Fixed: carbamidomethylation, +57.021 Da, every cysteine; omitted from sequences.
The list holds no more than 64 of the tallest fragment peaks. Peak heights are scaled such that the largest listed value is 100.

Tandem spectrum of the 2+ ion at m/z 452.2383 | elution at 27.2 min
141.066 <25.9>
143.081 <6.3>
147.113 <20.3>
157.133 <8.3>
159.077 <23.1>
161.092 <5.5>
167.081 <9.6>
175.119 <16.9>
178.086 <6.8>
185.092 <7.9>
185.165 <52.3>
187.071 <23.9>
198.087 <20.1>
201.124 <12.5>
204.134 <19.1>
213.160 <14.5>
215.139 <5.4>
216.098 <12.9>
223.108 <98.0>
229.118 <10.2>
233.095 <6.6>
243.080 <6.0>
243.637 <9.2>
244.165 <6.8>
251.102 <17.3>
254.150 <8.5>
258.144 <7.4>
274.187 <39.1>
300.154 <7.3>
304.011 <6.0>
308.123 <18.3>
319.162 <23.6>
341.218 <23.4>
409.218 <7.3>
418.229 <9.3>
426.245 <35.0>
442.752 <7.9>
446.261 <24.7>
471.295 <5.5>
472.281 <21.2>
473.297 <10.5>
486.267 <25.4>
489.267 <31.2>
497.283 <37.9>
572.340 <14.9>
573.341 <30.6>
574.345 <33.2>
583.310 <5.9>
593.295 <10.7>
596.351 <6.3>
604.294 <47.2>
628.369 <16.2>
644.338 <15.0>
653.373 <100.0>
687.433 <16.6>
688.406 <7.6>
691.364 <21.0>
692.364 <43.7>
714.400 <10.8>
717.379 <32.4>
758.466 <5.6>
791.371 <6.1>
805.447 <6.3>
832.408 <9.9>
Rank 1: SYGVAPGPR (confidence 0.99)
PTMs: none | Molecular formula: C40H62N12O12 | Theoretical neutral mass: 902.4610 Da | Error: +1.1 ppm | Cleavages seen: 5 of 8 | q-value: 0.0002 | Protein match: Tankyrase 1 binding protein 1 (TNKS1BP1, A0A3Q1N4H7) | Location: 201-209 | Organism: Bos taurus
Marked peaks:
653.373 y(7)
223.108 a(2)
497.283 y(5)
426.245 y(4)
308.123 b(3)
251.102 b(2)
175.119 y(1)
409.218 y(4)-NH3
596.351 y(6)
Likely co-fragmented peptide: ADLDAVDGK, charge 2, m/z 452.22; its peaks: y(1) 147.113, b(2) 187.071, y(2) 204.134, b(3) 300.154, y(3) 319.162, y(4) 418.229, y(5) 489.267, y(6) 604.294, y(7) 717.379, y(8) 832.408

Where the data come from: Organism of origin: Bos taurus. Protease: trypsin. Setup: Q Exactive, HCD.